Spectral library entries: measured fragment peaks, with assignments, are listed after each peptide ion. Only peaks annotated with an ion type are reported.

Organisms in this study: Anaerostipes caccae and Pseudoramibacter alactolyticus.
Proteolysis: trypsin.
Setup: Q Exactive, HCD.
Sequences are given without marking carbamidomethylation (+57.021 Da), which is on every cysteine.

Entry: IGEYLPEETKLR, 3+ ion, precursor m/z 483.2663
[
102.055[27] (imm E)
136.076[82] (imm Y)
143.118[57] (a2+)
171.113[27] (b2+)
175.119[27] (y1+)
300.157[7] (b3+)
350.135[32] (internal GEY)
436.745[47] (y7++)
493.290[6] (y8++)
517.342[8] (y4+)
580.804[8] (b10++)
637.331[6] (b11++)
646.388[9] (y5+)
775.423[11] (y6+)
872.484[100] (y7+)
]
Reliability: 0.99

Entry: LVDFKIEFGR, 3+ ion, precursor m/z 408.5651
[
86.097[100] (imm L/I)
101.108[1] (imm K)
112.087[1] (imm R-NH3)
120.081[23] (imm F)
158.093[4] (y1-NH3+)
175.119[6] (y1+)
185.165[46] (a2+)
213.160[7] (b2+)
232.140[4] (y2+)
235.108[20] (internal DF-CO)
243.133[2] (internal IE)
263.102[2] (internal DF)
276.171[9] (internal FK)
328.188[2] (b3+)
362.181[4] (y3-NH3+)
366.705[5] (y6-NH3++)
375.219[20] (y6++)
379.208[18] (y3+)
389.253[2] (internal FKI)
391.199[2] (internal DFK)
448.754[14] (y7++)
490.238[4] (y4-H2O+)
497.266[1] (y8-H2O++)
497.754[1] (y8-NH3++)
504.283[4] (internal DFKI)
506.267[11] (y8++)
508.252[40] (y4+)
555.800[7] (y9++)
621.336[70] (y5+)
732.398[1] (y6-NH3+)
749.430[21] (y6+)
896.503[5] (y7+)
1011.531[2] (y8+)
]
Reliability: 0.99

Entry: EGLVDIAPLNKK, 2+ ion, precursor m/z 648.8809
[
102.056[12] (a1+)
129.103[47] (y1-H2O+)
130.087[8] (y1-NH3+)
141.103[4] (internal AP-CO)
143.118[9] (internal GL-CO)
147.113[17] (y1+)
169.061[8] (b2-H2O+)
169.098[6] (internal AP)
171.113[7] (internal GL)
183.149[6] (internal PL-CO)
185.130[4] (internal IA)
185.165[16] (internal LV-CO)
187.071[59] (b2+)
187.109[5] (internal VD-CO)
200.139[6] (internal LN-CO)
201.124[8] (internal DI-CO)
211.144[5] (internal PL)
213.160[7] (internal LV)
215.103[7] (internal VD)
228.134[5] (internal LN)
229.117[4] (internal DI)
243.145[11] (internal NK)
272.161[15] (a3+)
275.209[7] (y2+)
282.146[16] (b3-H2O+)
300.155[70] (b3+)
325.187[14] (internal PLN)
328.186[9] (internal LVD)
371.228[11] (a4+)
372.225[5] (y3-NH3+)
381.214[16] (b4-H2O+)
389.249[14] (y3+)
396.222[3] (internal APLN)
399.221[7] (b4+)
449.772[6] (y8++)
453.282[24] (internal PLNK)
496.240[24] (b5-H2O+)
499.304[8] (y9++)
502.338[6] (y4+)
514.248[9] (b5+)
555.846[6] (y10++)
582.358[7] (y5-NH3+)
599.389[80] (y5+)
639.874[11] (precursor-H2O++)
640.367[5] (precursor-NH3++)
670.425[67] (y6+)
680.353[4] (b7-H2O+)
783.510[32] (y7+)
898.536[100] (y8+)
997.606[38] (y9+)
]
Reliability: 0.99

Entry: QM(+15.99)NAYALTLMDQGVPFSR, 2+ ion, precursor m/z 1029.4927
[
158.093[9] (y1-NH3+)
175.119[16] (y1+)
276.100[17] (b2+)
373.118[40] (b3-NH3+)
443.171[13] (b4-H2O+)
444.155[82] (b4-NH3+)
461.180[14] (b4+)
506.272[100] (y4+)
607.224[30] (b5-NH3+)
678.258[17] (b6-NH3+)
790.424[74] (y7+)
905.440[22] (y8+)
1020.479[15] (precursor-H2O++)
1036.490[49] (y9+)
1149.576[48] (y10+)
1250.613[79] (y11+)
1363.698[53] (y12+)
1434.730[80] (y13+)
1597.799[52] (y14+)
1782.871[25] (y16+)
]
Reliability: 0.99